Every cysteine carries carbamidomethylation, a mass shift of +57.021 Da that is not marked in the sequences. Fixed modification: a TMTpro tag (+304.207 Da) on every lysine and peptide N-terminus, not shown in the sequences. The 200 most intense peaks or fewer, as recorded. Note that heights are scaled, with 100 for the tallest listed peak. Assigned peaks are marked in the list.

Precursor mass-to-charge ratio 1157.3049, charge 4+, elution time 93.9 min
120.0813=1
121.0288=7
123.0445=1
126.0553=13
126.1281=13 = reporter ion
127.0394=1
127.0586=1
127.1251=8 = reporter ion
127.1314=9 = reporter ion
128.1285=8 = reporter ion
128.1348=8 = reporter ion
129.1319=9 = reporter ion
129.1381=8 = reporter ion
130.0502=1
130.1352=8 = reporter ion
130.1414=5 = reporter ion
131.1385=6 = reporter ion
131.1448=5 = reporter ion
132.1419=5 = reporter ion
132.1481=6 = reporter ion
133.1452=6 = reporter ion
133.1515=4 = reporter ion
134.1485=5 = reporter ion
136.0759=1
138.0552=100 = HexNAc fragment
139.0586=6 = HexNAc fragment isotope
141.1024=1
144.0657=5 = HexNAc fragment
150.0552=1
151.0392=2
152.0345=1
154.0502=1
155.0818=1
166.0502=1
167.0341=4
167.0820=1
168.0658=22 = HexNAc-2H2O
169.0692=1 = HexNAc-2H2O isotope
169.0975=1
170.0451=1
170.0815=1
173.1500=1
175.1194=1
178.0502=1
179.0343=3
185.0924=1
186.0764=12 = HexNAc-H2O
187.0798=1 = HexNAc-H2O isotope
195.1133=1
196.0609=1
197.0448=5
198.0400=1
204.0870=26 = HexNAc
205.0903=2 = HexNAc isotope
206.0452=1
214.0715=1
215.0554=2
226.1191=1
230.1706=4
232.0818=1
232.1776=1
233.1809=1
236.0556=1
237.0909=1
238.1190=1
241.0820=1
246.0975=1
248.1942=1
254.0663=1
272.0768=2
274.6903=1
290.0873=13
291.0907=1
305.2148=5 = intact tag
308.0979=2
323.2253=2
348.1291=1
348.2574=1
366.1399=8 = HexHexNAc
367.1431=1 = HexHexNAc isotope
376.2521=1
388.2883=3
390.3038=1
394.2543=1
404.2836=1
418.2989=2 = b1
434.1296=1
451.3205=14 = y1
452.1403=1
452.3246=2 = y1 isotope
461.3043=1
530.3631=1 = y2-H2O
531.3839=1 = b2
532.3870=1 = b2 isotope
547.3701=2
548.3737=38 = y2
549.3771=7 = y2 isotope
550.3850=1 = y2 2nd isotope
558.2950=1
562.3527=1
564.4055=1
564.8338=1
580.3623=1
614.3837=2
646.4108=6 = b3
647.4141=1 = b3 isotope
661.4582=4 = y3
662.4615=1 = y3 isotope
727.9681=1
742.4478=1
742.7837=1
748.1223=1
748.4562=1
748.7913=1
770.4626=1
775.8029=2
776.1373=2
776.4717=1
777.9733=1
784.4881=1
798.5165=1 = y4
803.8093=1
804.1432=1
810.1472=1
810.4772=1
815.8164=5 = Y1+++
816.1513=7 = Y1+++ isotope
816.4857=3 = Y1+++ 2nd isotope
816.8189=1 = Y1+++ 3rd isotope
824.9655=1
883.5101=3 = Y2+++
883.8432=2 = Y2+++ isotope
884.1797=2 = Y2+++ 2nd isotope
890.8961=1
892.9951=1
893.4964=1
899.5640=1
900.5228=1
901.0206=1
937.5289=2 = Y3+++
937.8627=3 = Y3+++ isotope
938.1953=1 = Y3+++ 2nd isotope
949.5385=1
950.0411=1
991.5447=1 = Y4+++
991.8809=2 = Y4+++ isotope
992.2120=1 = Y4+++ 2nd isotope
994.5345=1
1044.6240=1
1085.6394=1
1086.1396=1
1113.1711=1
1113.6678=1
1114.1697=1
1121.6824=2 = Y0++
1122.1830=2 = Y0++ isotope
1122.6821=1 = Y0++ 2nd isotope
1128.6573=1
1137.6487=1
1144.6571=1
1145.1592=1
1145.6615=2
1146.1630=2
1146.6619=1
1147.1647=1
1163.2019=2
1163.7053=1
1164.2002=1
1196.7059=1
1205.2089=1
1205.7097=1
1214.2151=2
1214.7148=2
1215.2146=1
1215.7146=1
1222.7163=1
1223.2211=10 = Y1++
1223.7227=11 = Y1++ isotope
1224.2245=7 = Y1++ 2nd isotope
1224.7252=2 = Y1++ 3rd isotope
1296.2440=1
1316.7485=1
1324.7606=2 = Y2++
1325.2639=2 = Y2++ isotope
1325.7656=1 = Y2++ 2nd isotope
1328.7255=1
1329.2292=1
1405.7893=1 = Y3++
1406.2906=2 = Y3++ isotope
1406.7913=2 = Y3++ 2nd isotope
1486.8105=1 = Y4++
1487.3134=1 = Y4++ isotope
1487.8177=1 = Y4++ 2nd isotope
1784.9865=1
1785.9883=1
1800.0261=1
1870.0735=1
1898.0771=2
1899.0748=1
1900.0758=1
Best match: LLDLSRNNLTHLPK plus an N-glycan near 2384 Da; its composition is open
Conf.: probable
Neutral mass: 4625.190 Da

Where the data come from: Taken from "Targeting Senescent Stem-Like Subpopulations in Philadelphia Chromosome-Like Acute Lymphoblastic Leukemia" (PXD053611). The biological material was derived from Mus musculus. Experimental condition: run type: fraction series; material: leukemia cells from xenograft; health: CRLF2-rearranged Ph-like B-cell acute lymphoblastic leukemia; treatment: ruxolitinib in vivo; extract: TiO2 phosphopeptide enrichment; mixed channels: ruxolitinib 0, 3, 7, 28, 56 days in two xenograft models; fraction: 8. Protein cleavage by trypsin. Instrument = Q Exactive HF; fragmentation = HCD.